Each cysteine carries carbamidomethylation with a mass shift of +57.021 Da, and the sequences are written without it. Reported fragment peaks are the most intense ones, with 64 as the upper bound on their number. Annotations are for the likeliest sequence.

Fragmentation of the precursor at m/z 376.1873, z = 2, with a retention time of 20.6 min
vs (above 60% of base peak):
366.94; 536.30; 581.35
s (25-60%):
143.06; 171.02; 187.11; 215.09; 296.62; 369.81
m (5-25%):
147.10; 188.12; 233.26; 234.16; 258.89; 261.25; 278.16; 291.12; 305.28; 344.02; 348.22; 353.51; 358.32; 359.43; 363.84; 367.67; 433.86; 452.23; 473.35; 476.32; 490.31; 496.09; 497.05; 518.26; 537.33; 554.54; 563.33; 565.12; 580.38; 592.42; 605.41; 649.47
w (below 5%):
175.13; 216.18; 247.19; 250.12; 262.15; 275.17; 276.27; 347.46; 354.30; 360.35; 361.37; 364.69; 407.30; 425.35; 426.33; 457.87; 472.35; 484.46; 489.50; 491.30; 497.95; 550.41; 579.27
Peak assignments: 147.10: y1+, 305.28: y3+, 452.23: y4+, 581.35: y5+, 171.02: b2+, 518.26: b5+, 605.41: b6+, 563.33: y5-H2O+, 143.06: a2+, 366.94: prec-H2O++
What it could be:
#1 GLEM[+15.9949]ASK (almost certain, 99%)
Modified residues: oxidation on M4; Chemical formula: C30H54N8O12S; Calculated mass: 750.3582 Da; Explained intensity: 32%; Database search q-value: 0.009; Source protein: Flagellin (hag, P02968); Position in protein: 58-64; Taxon: Bacillus subtilis

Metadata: Sample source (organism): Bacillus subtilis subsp. subtilis str. 168. Sample conditions: strain: 168 trp+; material: cells; extract: trypsin digest; method: LTQ Orbitrap Elite, CID. Protease: trypsin. Fragmentation type: CID. Fragments were measured at unit resolution, so match them within 0.5 m/z.